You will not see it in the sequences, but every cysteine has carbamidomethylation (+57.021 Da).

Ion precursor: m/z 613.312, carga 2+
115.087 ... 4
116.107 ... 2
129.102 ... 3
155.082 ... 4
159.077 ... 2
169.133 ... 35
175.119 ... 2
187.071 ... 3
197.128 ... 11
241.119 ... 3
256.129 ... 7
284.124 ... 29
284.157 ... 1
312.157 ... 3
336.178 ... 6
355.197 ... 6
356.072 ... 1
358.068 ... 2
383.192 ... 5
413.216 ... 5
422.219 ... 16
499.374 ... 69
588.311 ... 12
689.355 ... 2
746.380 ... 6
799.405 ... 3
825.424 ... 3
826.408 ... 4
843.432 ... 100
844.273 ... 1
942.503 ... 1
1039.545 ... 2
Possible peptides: {"ADPVPGTPSQTR": "secure, 99%"}
Modified residues: none; Elemental formula: C51H84N16O19; Calculated mass: 1224.6099 Da; Explained intensity: 75%; Protein's organism: Homo sapiens; Observed mass: 1224.609 Da; Stretches of unproven order: A1-D2, P8-T11
Peak assignments:
internal PG: 155.082
a2: 159.077
internal PV-CO: 169.133
y1: 175.119
b2: 187.071
internal PV: 197.128
a3: 256.129
b3: 284.124
internal DPV: 312.157
y6-H2O++: 336.178
a4: 355.197
b4: 383.192
y8-H2O++: 413.216
y8++: 422.219
y5: 588.311
y6: 689.355
y7: 746.380
y8-H2O: 825.424
y8-NH3: 826.408
y8: 843.432
y9: 942.503
y10: 1039.545

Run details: Organism: Homo sapiens. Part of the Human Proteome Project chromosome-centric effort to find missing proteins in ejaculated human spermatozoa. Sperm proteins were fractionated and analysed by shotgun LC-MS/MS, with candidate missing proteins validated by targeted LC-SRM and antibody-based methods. Digestion protease: trypsin. These are HCD spectra.